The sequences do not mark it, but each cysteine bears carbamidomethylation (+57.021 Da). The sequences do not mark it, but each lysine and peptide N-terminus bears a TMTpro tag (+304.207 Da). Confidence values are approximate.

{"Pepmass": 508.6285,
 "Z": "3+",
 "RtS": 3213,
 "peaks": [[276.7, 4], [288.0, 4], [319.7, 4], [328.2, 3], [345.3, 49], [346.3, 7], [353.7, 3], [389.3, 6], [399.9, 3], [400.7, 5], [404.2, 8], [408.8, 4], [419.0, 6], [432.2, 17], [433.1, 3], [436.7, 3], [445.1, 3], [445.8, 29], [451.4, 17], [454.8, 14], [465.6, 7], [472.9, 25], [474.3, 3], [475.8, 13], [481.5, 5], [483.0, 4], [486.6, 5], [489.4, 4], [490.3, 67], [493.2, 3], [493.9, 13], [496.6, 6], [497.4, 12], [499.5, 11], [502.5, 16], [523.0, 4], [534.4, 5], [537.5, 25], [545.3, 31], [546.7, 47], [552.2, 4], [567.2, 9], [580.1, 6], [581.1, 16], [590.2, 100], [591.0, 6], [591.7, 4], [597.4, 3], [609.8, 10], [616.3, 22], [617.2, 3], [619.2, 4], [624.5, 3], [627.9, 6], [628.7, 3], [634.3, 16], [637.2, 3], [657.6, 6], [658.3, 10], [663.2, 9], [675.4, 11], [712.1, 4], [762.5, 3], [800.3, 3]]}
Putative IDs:
1. SGTSASLAISGLR [secure]
Modified residues: only the fixed ones; Calculated mass: 1522.8640 Da; Matched intensity: 56%; Bond coverage: 7 of 12; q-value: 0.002; Source protein: Immunoglobulin lambda variable 1-47 (IGLV1-47, P01700); Organism: Homo sapiens; Observed mass: 1522.864 Da; Order taken from the database: G2-S4, A5-L7, G11-L12
Peak annotations: 345.3 = y3 | 432.2 = y4 | 433.1 = y4 isotope | 445.8 = b7-H2O^2+ | 454.8 = b7^2+ | 490.3 = b8^2+ | 502.5 = precursor-H2O^3+ | 545.3 = y5 | 546.7 = b9^2+ | 567.2 = y12^2+ | 590.2 = b10^2+ | 609.8 = b11-H2O^2+ | 616.3 = y6 | 617.2 = y6 isotope | 637.2 = b4 | 675.4 = b12^2+

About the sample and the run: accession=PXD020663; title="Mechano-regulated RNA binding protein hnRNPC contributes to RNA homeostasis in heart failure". Organism of origin: Homo sapiens. The study asks how extracellular matrix remodelling in heart failure changes the RNA-binding protein hnRNPC, its localisation to the sarcomeric Z-disk, and alternative splicing. The proteomics part uses hnRNPC immunoprecipitation and TMT-labelled quantitative proteomics. Cleavage enzyme: trypsin. Acquired on Orbitrap Fusion Lumos with CID. Expect fragment mass errors of up to 0.5 m/z.